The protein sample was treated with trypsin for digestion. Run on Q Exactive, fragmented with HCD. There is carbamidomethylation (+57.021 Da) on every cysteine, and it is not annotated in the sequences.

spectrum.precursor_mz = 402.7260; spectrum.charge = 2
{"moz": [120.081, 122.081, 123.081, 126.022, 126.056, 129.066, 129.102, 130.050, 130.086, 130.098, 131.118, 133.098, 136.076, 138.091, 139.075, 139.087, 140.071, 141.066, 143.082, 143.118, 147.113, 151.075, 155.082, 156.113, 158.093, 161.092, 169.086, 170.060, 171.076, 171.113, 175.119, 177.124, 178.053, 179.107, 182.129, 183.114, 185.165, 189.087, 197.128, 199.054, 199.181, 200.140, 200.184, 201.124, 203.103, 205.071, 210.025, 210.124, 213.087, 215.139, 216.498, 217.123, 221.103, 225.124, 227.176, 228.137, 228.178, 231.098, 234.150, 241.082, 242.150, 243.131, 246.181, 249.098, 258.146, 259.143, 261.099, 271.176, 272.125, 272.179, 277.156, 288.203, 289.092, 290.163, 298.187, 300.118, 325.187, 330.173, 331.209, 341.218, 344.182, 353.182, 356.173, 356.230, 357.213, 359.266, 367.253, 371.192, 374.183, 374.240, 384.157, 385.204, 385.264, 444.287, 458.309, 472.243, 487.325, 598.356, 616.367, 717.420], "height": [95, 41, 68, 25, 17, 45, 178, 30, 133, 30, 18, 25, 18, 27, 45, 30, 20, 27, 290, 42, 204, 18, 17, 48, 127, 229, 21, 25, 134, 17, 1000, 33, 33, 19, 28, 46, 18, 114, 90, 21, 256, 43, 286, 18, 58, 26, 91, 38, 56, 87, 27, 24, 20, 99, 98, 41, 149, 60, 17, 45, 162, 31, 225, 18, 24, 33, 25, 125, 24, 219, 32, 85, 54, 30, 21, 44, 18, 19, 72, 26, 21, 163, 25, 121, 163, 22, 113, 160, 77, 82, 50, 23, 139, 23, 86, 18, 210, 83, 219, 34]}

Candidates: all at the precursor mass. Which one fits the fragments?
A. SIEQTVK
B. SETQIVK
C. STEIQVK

STEIQVK, option C. b and y ions with a match: 4 for A, 5 for B and 7 for C.

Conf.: 99%
Assignments: y1 = 147.113, y2 = 246.181, y3 = 374.240, y4 = 487.325, y5 = 616.367, y6 = 717.420, b2 = 189.087, y1-H2O = 129.102, y1-NH3 = 130.086, y3-H2O = 356.230, y3-NH3 = 357.213, y5-H2O = 598.356, b2-H2O = 171.076, b3-H2O = 300.118, a2 = 161.092, int IQV = 341.218, int TEI = 344.182, int EIQ-H2O = 353.182, int EIQ = 371.192, int TEIQ = 472.243